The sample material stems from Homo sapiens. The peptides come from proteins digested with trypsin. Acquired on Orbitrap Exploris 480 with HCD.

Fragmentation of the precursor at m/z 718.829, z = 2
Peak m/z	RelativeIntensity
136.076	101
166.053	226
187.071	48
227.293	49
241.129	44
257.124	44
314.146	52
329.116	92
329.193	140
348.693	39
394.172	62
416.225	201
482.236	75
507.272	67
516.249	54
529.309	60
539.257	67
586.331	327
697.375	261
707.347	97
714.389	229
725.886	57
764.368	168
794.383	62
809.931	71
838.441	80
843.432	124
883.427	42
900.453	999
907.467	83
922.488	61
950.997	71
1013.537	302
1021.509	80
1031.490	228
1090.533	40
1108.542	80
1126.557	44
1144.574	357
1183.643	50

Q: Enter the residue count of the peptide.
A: Peptide length = 11 residues.

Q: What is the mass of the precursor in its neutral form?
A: With 1.00728 as the proton mass, (m/z − 1.00728) × 2 = 1435.643 Da.

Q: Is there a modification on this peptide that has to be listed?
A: Affirmative: oxidation on M11.

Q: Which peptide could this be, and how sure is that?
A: TRPEFYLNSYM(ox), almost certain

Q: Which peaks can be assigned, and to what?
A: 136.076 -> imm Y; 166.053 -> y1+; 241.129 -> b2-NH3+; 329.116 -> y2+; 794.383 -> b6+; 907.467 -> b7+; 1021.509 -> b8+; 1090.533 -> b9-H2O+; 1108.542 -> b9+

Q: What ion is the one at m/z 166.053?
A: The peak at m/z 166.053 belongs to y1+, i.e. the last residue (M), charge 1+.

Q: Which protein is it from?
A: Collagen alpha-3(VI) chain (COL6A3, P12111), residues 1076 to 1086.

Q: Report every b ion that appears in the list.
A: b6, b7, b8 and b9.

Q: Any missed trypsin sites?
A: No.